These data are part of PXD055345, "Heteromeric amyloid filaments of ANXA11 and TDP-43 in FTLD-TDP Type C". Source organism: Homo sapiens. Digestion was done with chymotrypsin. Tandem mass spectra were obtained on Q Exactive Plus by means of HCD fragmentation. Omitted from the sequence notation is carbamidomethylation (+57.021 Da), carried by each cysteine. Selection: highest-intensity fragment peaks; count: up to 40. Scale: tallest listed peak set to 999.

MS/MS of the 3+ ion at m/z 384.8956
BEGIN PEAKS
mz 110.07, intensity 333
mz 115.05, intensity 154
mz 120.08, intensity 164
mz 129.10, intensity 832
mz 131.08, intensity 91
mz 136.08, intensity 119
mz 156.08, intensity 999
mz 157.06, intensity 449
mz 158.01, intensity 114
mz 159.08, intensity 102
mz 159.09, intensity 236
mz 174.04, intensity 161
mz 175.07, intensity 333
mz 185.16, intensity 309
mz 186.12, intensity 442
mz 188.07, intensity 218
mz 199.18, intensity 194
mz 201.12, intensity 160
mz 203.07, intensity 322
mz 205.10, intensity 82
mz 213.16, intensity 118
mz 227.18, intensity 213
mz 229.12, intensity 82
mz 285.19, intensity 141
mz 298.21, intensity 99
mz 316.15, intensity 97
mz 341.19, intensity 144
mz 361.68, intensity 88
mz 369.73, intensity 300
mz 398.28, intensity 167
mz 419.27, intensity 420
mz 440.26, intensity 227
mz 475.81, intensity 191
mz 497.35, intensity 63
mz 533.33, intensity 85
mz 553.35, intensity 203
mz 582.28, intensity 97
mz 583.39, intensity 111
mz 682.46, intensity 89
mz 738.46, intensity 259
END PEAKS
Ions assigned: 156.08 y1; 186.12 int(GK); 419.27 y8(2+); 175.07 a2; 110.07 imm. H; 203.07 b2; 185.16 int(IV-CO); 369.73 y7(2+); 738.46 y7; 440.26 y4; 553.35 y5; 475.81 y9(2+); 398.28 int(IVGK); 201.12 int(DI-CO); 341.19 y3; 285.19 int(VGK); 213.16 int(IV); 316.15 b3; 533.33 y10(2+); 229.12 int(DI)
Peptide candidates: {"SDIVGKIVGKH": "99%"}
Precursor error: -1.1 ppm
Matched intensity: 59%
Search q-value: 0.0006